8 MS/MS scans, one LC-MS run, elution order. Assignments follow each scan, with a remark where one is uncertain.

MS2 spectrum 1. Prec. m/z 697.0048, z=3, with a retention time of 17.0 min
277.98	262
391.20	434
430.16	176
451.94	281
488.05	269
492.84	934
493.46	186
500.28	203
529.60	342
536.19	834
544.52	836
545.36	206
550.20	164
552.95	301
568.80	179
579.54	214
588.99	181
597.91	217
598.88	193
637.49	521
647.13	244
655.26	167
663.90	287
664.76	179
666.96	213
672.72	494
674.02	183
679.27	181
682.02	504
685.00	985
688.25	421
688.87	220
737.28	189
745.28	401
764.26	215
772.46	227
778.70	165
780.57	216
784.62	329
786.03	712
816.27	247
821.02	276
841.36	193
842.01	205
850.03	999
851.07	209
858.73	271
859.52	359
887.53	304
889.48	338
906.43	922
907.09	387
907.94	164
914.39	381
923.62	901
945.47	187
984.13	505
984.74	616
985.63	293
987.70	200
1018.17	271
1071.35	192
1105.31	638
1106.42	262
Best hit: NYIQNRNDSPAAESVGEPK (very high, 99%)
Share of listed intensity explained: 43% | Species: Trichococcus patagoniensis | Residues whose order the peaks leave open: N1-Y2, N5-D8, S14-V15, G16-E17, P18-K19
Fragment assignments:
277.98	262	b_2
391.20	434	b_3
430.16	176	y_4
451.94	281	?
488.05	269	?
492.84	934	y_10 2+
493.46	186	?
500.28	203	?
529.60	342	?
536.19	834	y_11 2+
544.52	836	?
545.36	206	?
550.20	164	?
552.95	301	?
568.80	179	?
579.54	214	?
588.99	181	?
597.91	217	?
598.88	193	?
637.49	521	b_11 2+
647.13	244	?
655.26	167	?
663.90	287	b_12-H2O 2+
664.76	179	?
666.96	213	?
672.72	494	b_12 2+
674.02	183	?
679.27	181	?
682.02	504	?
685.00	985	?
688.25	421	?
688.87	220	?
737.28	189	b_13 2+
745.28	401	y_7
764.26	215	?
772.46	227	?
778.70	165	?
780.57	216	?
784.62	329	?
786.03	712	y_15 2+
816.27	247	y_8
821.02	276	?
841.36	193	?
842.01	205	?
850.03	999	y_16 2+
851.07	209	?
858.73	271	?
859.52	359	?
887.53	304	y_9
889.48	338	?
906.43	922	y_17 2+
907.09	387	?
907.94	164	?
914.39	381	?
923.62	901	b_17 2+
945.47	187	?
984.13	505	?
984.74	616	y_10
985.63	293	y_10 13C
987.70	200	?
1018.17	271	?
1071.35	192	y_11
1105.31	638	?
1106.42	262	?

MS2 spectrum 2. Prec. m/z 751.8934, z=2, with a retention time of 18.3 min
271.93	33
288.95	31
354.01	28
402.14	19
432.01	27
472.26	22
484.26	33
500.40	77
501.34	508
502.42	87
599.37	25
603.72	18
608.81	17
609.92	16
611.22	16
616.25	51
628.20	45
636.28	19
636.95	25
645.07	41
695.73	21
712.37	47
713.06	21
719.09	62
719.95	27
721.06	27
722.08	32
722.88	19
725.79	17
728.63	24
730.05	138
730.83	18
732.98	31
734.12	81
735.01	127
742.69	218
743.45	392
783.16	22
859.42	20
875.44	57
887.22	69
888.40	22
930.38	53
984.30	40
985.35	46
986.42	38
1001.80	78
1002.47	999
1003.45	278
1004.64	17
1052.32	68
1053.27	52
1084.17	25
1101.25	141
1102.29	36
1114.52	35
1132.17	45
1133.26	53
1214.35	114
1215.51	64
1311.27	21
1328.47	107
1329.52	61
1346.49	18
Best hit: LTREQQMDVINR (very high, 99%)
Share of listed intensity explained: 56% | Species: Trichococcus patagoniensis | Residues whose order the peaks leave open: L1-E4, Q6-M7
Fragment assignments:
271.93	33	?
288.95	31	y_2
354.01	28	b_3-NH3
402.14	19	y_3
432.01	27	?
472.26	22	a_4
484.26	33	y_4-NH3
500.40	77	b_4
501.34	508	y_4
502.42	87	?
599.37	25	?
603.72	18	?
608.81	17	?
609.92	16	?
611.22	16	b_5-NH3
616.25	51	y_5
628.20	45	b_5
636.28	19	?
636.95	25	?
645.07	41	?
695.73	21	?
712.37	47	?
713.06	21	?
719.09	62	?
719.95	27	?
721.06	27	?
722.08	32	?
722.88	19	?
725.79	17	?
728.63	24	?
730.05	138	?
730.83	18	?
732.98	31	?
734.12	81	?
735.01	127	?
742.69	218	p-H2O 2+
743.45	392	?
783.16	22	?
859.42	20	a_7
875.44	57	y_7
887.22	69	b_7
888.40	22	b_7 13C
930.38	53	?
984.30	40	b_8-H2O
985.35	46	?
986.42	38	?
1001.80	78	?
1002.47	999	b_8
1003.45	278	?
1004.64	17	?
1052.32	68	?
1053.27	52	?
1084.17	25	?
1101.25	141	b_9
1102.29	36	b_9 13C
1114.52	35	y_9-H2O
1132.17	45	?
1133.26	53	?
1214.35	114	b_10
1215.51	64	b_10 13C
1311.27	21	?
1328.47	107	b_11
1329.52	61	b_11 13C
1346.49	18	?

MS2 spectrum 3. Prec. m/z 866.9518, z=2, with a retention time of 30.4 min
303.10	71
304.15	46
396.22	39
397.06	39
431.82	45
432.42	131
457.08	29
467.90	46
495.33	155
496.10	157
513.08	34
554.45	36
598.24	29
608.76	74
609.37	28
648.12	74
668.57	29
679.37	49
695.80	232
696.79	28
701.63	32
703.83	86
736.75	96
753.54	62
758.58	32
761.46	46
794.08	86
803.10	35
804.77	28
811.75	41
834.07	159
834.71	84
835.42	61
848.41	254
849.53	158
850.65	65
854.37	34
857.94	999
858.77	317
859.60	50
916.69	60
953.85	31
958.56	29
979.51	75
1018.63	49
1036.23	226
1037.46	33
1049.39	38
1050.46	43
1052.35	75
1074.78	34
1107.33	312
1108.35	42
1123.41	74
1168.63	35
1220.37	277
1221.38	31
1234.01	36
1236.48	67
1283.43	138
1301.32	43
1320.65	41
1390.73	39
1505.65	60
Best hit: QVDAVIAGMSITDERK (very high, 99%)
Share of listed intensity explained: 61% | Species: Trichococcus patagoniensis | Residues whose order the peaks leave open: Q1-V2, A4-V5, T12-E14, R15-K16
Fragment assignments:
303.10	71	y_2
304.15	46	?
396.22	39	b_4-H2O
397.06	39	b_4-NH3
431.82	45	?
432.42	131	?
457.08	29	?
467.90	46	?
495.33	155	b_5-H2O
496.10	157	b_5-NH3
513.08	34	b_5
554.45	36	?
598.24	29	a_6
608.76	74	?
609.37	28	b_6-NH3
648.12	74	y_5
668.57	29	?
679.37	49	b_7-H2O
695.80	232	y_13 2+
696.79	28	?
701.63	32	?
703.83	86	?
736.75	96	?
753.54	62	?
758.58	32	?
761.46	46	y_6
794.08	86	b_15 2+ or y_15-H2O 2+
803.10	35	?
804.77	28	?
811.75	41	?
834.07	159	?
834.71	84	?
835.42	61	?
848.41	254	y_7
849.53	158	y_7 13C
850.65	65	?
854.37	34	?
857.94	999	p-H2O 2+
858.77	317	?
859.60	50	?
916.69	60	?
953.85	31	?
958.56	29	?
979.51	75	y_8
1018.63	49	?
1036.23	226	y_9
1037.46	33	?
1049.39	38	?
1050.46	43	?
1052.35	75	?
1074.78	34	?
1107.33	312	y_10
1108.35	42	y_10 13C
1123.41	74	?
1168.63	35	?
1220.37	277	y_11
1221.38	31	y_11 13C
1234.01	36	?
1236.48	67	?
1283.43	138	b_13-H2O
1301.32	43	?
1320.65	41	?
1390.73	39	y_13
1505.65	60	y_14

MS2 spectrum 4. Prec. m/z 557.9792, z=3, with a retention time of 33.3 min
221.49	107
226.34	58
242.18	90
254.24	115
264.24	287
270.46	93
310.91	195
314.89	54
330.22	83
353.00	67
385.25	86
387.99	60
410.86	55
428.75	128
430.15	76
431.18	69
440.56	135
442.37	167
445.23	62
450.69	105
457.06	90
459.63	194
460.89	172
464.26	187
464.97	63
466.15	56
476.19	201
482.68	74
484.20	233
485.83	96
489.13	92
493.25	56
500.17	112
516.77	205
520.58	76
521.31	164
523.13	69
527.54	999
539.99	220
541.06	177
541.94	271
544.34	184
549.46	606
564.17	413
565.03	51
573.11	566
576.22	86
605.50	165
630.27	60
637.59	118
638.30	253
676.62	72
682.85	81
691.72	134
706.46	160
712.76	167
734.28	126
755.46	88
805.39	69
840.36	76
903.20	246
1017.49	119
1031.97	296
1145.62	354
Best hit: TLGRFQLTDIPSAPR (high, 90%)
Share of listed intensity explained: 39% | Species: Trichococcus patagoniensis | Residues whose order the peaks leave open: T1-F5, Q6-L7, S12-R15
Fragment assignments:
221.49	107	?
226.34	58	?
242.18	90	?
254.24	115	b_3-H2O or y_2-H2O
264.24	287	y_5 2+
270.46	93	?
310.91	195	?
314.89	54	?
330.22	83	?
353.00	67	?
385.25	86	?
387.99	60	?
410.86	55	?
428.75	128	y_8 2+
430.15	76	y_4
431.18	69	?
440.56	135	?
442.37	167	?
445.23	62	?
450.69	105	?
457.06	90	?
459.63	194	b_8 2+
460.89	172	?
464.26	187	?
464.97	63	?
466.15	56	?
476.19	201	?
482.68	74	?
484.20	233	?
485.83	96	?
489.13	92	?
493.25	56	?
500.17	112	?
516.77	205	b_9 2+
520.58	76	?
521.31	164	?
523.13	69	?
527.54	999	y_5
539.99	220	?
541.06	177	?
541.94	271	?
544.34	184	?
549.46	606	y_10 2+
564.17	413	b_10-H2O 2+
565.03	51	?
573.11	566	b_10 2+
576.22	86	?
605.50	165	?
630.27	60	?
637.59	118	?
638.30	253	?
676.62	72	?
682.85	81	?
691.72	134	?
706.46	160	?
712.76	167	?
734.28	126	?
755.46	88	y_7
805.39	69	?
840.36	76	?
903.20	246	?
1017.49	119	?
1031.97	296	?
1145.62	354	b_10

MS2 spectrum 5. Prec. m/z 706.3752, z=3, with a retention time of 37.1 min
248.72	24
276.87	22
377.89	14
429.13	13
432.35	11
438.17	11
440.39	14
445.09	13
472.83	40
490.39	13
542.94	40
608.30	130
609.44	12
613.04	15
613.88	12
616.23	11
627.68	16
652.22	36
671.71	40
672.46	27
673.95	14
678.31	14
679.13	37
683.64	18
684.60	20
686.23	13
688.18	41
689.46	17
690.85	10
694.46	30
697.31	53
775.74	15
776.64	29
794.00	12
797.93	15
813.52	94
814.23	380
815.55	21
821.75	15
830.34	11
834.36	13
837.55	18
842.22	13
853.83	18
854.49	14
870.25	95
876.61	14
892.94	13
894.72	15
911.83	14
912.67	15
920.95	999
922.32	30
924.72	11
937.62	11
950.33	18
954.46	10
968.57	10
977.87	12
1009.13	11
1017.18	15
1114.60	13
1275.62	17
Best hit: YLTLPADVLITSM(ox)KDHQR (high, 90%)
Share of listed intensity explained: 65% | Species: Trichococcus patagoniensis | Residues whose order the peaks leave open: P5-D7, V8-R18
Fragment assignments:
248.72	24	?
276.87	22	?
377.89	14	?
429.13	13	?
432.35	11	?
438.17	11	?
440.39	14	?
445.09	13	?
472.83	40	?
490.39	13	?
542.94	40	y_14 3+
608.30	130	y_16-H2O 3+
609.44	12	?
613.04	15	?
613.88	12	?
616.23	11	?
627.68	16	?
652.22	36	y_17 3+
671.71	40	?
672.46	27	y_11 2+
673.95	14	?
678.31	14	?
679.13	37	?
683.64	18	?
684.60	20	?
686.23	13	?
688.18	41	?
689.46	17	?
690.85	10	?
694.46	30	?
697.31	53	?
775.74	15	?
776.64	29	?
794.00	12	?
797.93	15	?
813.52	94	y_6-NH3
814.23	380	y_14 2+
815.55	21	?
821.75	15	?
830.34	11	?
834.36	13	?
837.55	18	?
842.22	13	?
853.83	18	?
854.49	14	?
870.25	95	y_15 2+
876.61	14	?
892.94	13	?
894.72	15	?
911.83	14	?
912.67	15	?
920.95	999	y_16 2+
922.32	30	?
924.72	11	?
937.62	11	?
950.33	18	?
954.46	10	?
968.57	10	?
977.87	12	?
1009.13	11	?
1017.18	15	?
1114.60	13	?
1275.62	17	?

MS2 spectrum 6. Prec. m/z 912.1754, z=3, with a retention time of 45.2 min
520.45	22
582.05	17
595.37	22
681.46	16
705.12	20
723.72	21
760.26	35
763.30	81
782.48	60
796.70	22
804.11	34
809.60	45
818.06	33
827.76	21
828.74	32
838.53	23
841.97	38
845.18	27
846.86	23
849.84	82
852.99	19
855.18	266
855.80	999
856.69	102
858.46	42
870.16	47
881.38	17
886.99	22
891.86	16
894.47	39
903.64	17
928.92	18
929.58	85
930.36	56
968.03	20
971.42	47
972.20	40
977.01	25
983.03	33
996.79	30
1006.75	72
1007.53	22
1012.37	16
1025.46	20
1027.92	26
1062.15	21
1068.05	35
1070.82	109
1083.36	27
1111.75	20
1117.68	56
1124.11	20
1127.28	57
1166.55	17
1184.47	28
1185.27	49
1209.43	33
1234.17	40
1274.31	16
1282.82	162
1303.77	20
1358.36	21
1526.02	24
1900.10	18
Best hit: GIPVDIQATTGRPAVETVFTVLHAGGK (very high, 99%)
Share of listed intensity explained: 54% | Species: Trichococcus patagoniensis | Residues whose order the peaks leave open: G1-I2, V4-D5, A8-T10, G11-R12, P13-V18, V21-K27
Fragment assignments:
520.45	22	?
582.05	17	?
595.37	22	b_6
681.46	16	y_7
705.12	20	?
723.72	21	?
760.26	35	?
763.30	81	y_15 2+
782.48	60	y_8
796.70	22	?
804.11	34	?
809.60	45	?
818.06	33	?
827.76	21	?
828.74	32	?
838.53	23	?
841.97	38	?
845.18	27	?
846.86	23	?
849.84	82	y_25-H2O 3+ or y_25-NH3 3+
852.99	19	?
855.18	266	?
855.80	999	y_25 3+
856.69	102	?
858.46	42	?
870.16	47	y_17 2+
881.38	17	?
886.99	22	?
891.86	16	?
894.47	39	?
903.64	17	?
928.92	18	?
929.58	85	y_9
930.36	56	?
968.03	20	b_19-H2O 2+
971.42	47	?
972.20	40	?
977.01	25	b_19 2+
983.03	33	?
996.79	30	?
1006.75	72	y_20 2+
1007.53	22	?
1012.37	16	?
1025.46	20	?
1027.92	26	?
1062.15	21	?
1068.05	35	?
1070.82	109	y_21 2+
1083.36	27	?
1111.75	20	y_11-H2O
1117.68	56	?
1124.11	20	?
1127.28	57	y_22 2+
1166.55	17	?
1184.47	28	?
1185.27	49	?
1209.43	33	?
1234.17	40	y_24 2+
1274.31	16	?
1282.82	162	y_25 2+
1303.77	20	?
1358.36	21	?
1526.02	24	y_15
1900.10	18	?

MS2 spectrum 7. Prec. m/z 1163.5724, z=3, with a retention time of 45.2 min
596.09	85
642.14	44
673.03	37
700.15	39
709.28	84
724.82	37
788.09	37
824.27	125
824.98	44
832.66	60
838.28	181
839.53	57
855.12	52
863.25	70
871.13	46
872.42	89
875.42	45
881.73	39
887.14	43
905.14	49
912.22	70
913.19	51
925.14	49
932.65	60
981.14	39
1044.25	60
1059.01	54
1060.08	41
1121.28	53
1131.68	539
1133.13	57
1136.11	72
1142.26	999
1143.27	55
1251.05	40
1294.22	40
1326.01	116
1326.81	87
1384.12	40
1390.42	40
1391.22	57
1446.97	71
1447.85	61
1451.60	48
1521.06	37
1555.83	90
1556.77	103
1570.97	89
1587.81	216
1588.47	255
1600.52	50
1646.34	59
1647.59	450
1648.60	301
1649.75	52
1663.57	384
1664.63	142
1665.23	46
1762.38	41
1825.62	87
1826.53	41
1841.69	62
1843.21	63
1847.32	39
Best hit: KADPAILEPM(ox)M(ox)AVEITVPDDYLGDVMGHVSSR (low, 40%); or KADPAILEPMM(ox)AVEITVPDDYLGDVM(ox)GHVSSR (very low, 30%); or KADPAILEPM(ox)MAVEITVPDDYLGDVM(ox)GHVSSR (very low, 20%)
Species: Trichococcus patagoniensis
Fragment assignments (top candidate):
596.09	85	b_6
642.14	44	y_6
673.03	37	?
700.15	39	?
709.28	84	b_7
724.82	37	?
788.09	37	?
824.27	125	y_15 2+
824.98	44	?
832.66	60	?
838.28	181	b_8
839.53	57	?
855.12	52	?
863.25	70	?
871.13	46	?
872.42	89	y_8
875.42	45	?
881.73	39	?
887.14	43	?
905.14	49	?
912.22	70	?
913.19	51	?
925.14	49	?
932.65	60	?
981.14	39	y_18 2+
1044.25	60	y_10
1059.01	54	?
1060.08	41	?
1121.28	53	?
1131.68	539	?
1133.13	57	?
1136.11	72	?
1142.26	999	?
1143.27	55	?
1251.05	40	?
1294.22	40	?
1326.01	116	y_24 2+
1326.81	87	?
1384.12	40	?
1390.42	40	y_25 2+
1391.22	57	?
1446.97	71	y_26 2+
1447.85	61	?
1451.60	48	?
1521.06	37	b_28 2+
1555.83	90	?
1556.77	103	?
1570.97	89	b_29 2+
1587.81	216	y_29 2+
1588.47	255	?
1600.52	50	?
1646.34	59	?
1647.59	450	y_15
1648.60	301	y_15 13C
1649.75	52	?
1663.57	384	?
1664.63	142	?
1665.23	46	?
1762.38	41	?
1825.62	87	?
1826.53	41	?
1841.69	62	b_17
1843.21	63	?
1847.32	39	?

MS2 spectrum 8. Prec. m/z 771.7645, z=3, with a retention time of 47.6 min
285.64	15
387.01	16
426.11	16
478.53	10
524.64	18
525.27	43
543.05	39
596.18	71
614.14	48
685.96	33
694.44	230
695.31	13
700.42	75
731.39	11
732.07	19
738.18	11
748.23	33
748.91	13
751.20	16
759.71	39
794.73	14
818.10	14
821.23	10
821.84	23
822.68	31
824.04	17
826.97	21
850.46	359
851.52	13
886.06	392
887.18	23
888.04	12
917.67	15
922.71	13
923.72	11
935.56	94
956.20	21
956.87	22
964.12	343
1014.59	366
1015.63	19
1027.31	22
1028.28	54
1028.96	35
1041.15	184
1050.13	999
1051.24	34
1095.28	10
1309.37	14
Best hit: TLATGVAGFSVTIDSLSAIKYAK (high, 90%)
Share of listed intensity explained: 81% | Species: Trichococcus patagoniensis | Residues whose order the peaks leave open: T1-L2, S10-K23
Fragment assignments:
285.64	15	?
387.01	16	?
426.11	16	?
478.53	10	?
524.64	18	?
525.27	43	b_6-H2O
543.05	39	?
596.18	71	?
614.14	48	b_7
685.96	33	?
694.44	230	y_21-H2O 3+
695.31	13	?
700.42	75	y_21 3+
731.39	11	?
732.07	19	?
738.18	11	?
748.23	33	y_14 2+
748.91	13	?
751.20	16	?
759.71	39	?
794.73	14	?
818.10	14	?
821.23	10	?
821.84	23	y_15 2+
822.68	31	?
824.04	17	?
826.97	21	?
850.46	359	y_16 2+
851.52	13	?
886.06	392	y_17 2+
887.18	23	?
888.04	12	?
917.67	15	?
922.71	13	?
923.72	11	?
935.56	94	y_18 2+
956.20	21	?
956.87	22	?
964.12	343	y_19 2+
1014.59	366	y_20 2+
1015.63	19	?
1027.31	22	?
1028.28	54	?
1028.96	35	?
1041.15	184	y_21-H2O 2+
1050.13	999	y_21 2+
1051.24	34	?
1095.28	10	?
1309.37	14	?

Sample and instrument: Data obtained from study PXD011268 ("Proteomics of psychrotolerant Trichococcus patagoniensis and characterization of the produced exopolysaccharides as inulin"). organism=Trichococcus patagoniensis. Recorded for this sample: strain: DSM 18806T; material: cells; treatment: growth at 30 °C; extract: French press lysate, in-gel tryptic digest; fraction: gel slice a. Proteolysis: trypsin. Mass spectrometer LTQ Orbitrap, fragmentation CID. Fragment m/z values are accurate only to about 0.5.